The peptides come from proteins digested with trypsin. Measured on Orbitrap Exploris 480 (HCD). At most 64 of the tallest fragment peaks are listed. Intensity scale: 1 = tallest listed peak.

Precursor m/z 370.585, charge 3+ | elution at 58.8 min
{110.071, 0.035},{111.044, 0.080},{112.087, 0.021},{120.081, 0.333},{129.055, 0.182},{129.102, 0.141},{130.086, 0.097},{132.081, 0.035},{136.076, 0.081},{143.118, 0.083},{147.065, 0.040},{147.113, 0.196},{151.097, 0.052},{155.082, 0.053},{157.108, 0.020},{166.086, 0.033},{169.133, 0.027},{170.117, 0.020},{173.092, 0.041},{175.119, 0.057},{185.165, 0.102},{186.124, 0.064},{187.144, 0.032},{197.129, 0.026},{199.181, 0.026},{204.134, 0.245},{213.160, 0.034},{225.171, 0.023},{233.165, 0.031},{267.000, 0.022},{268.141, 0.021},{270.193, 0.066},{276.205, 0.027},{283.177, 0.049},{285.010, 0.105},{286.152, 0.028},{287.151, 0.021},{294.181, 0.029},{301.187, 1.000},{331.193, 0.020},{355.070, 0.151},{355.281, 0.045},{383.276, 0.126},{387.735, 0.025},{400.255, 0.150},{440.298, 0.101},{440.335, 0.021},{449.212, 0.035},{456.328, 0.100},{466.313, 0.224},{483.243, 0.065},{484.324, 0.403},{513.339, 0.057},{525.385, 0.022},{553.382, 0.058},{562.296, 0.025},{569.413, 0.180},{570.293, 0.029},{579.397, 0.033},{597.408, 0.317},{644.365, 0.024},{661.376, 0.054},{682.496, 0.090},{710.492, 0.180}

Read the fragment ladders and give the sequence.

The neutral mass calculated from the precursor m/z 370.585 and charge 3+ is 1108.733 Da.

We read the y series from the C-terminus, starting from water plus a proton (19.018):
y1 147.113: +128.095 = K
y2 204.134: +57.021 = G
y3 301.187: +97.053 = P
y4 400.255: +99.068 = V
y5 513.339: +113.084 = L/I
MH+ - last y ion: 596.40 = a stretch of undetermined residues

b ladder, starting at 1.007 for a proton, read from the N-terminus:
b2 270.193: +269.186 = a gap (could be L/I + R, in either order)
b3 383.276: +113.083 = L/I
b4 484.324: +101.048 = T
b5 597.408: +113.084 = L/I
b6 710.492: +113.084 = L/I

These singly charged ions give only part of the sequence: <gap 269.186>LTLLVPGK. Read L as L or I.

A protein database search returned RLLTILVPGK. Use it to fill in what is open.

RL weighs 269.185, for the gap of 269.186.
Peptide mass: 1108.733 Da (calculated).

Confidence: 99%
What each peak is: y3 at 301.187 | b4 at 484.324 | b5 at 597.408 | y2 at 204.134 | b4-H2O at 466.313 | y1 at 147.113 | b6 at 710.492 | a5 at 569.413 | y4 at 400.255 | y1-H2O at 129.102 | b3 at 383.276 | int LV-CO at 185.165 | a4 at 456.328 | y1-NH3 at 130.086 | a6 at 682.496 | b2 at 270.193 | y2-H2O at 186.124 | y5 at 513.339 | int PG at 155.082 | y3++ at 151.097 | y3-H2O at 283.177 | a3 at 355.281 | int LV at 213.160 | b5-H2O at 579.397 | int VP-CO at 169.133 | int VP at 197.129 | Imm-R-NH3 at 112.087